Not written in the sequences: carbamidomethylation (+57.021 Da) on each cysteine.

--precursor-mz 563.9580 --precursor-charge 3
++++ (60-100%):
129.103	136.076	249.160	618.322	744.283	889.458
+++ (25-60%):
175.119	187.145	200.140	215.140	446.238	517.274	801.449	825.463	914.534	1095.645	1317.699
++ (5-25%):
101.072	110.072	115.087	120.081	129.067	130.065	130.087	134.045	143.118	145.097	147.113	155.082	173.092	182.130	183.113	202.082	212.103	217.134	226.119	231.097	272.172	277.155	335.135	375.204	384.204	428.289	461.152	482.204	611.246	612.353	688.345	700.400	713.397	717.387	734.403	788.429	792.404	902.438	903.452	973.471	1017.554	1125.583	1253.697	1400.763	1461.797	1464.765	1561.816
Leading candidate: AKNPNYVDAVTAAAER
P(correct): 0.99
Modified residues: none; Precursor error: +2.3 ppm; Explained intensity: 32%; Organism: Trypanosoma brucei
Fragment ions:
| m/z | ion |
|---|---|
| 136.076 | Imm-Y |
| 175.119 | y1 |
| 182.130 | b2-H2O |
| 183.113 | b2-NH3 |
| 200.140 | b2 |
| 375.204 | y3 |
| 446.238 | y4 |
| 517.274 | y5 |
| 618.322 | y6 |
| 688.345 | b6 |
| 717.387 | y7 |
| 788.429 | y8 |
| 902.438 | b8 |
| 903.452 | y9 |
| 973.471 | b9 |

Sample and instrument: The sample was taken from Trypanosoma brucei. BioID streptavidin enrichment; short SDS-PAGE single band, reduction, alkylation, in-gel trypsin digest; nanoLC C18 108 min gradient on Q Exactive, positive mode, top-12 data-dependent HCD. Protein cleavage by trypsin. Measured on Q Exactive. These are deconvoluted peaks, so an ion of higher charge, the precursor included, can appear at its 1+ m/z.